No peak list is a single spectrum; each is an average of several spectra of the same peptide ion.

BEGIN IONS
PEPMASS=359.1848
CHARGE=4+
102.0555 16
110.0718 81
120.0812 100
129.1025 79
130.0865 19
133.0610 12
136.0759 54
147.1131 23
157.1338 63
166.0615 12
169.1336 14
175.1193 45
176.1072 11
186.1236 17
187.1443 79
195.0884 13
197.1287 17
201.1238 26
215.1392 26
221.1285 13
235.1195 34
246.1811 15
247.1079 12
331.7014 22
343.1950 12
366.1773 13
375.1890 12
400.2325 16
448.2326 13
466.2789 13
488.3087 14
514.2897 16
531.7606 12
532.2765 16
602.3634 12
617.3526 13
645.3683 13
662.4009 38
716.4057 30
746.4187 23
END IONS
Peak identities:
imm. H	110.0718
imm. Y	136.0759
y1	175.1193
y5^2	331.7014
y8^3	343.1950
int(DLH)	366.1773
y6^2	400.2325
y3	466.2789
y8^2	514.2897
y5-NH3	645.3683
y5	662.4009
Top hit: DQYDLHPVYKR, 99%
Mods: none
Molecular formula: C65H96N18O19
Monoisotopic mass: 1432.7099 Da
Taxon: Escherichia coli

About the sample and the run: The sample was sourced from Escherichia coli. Fragmentation technique: HCD.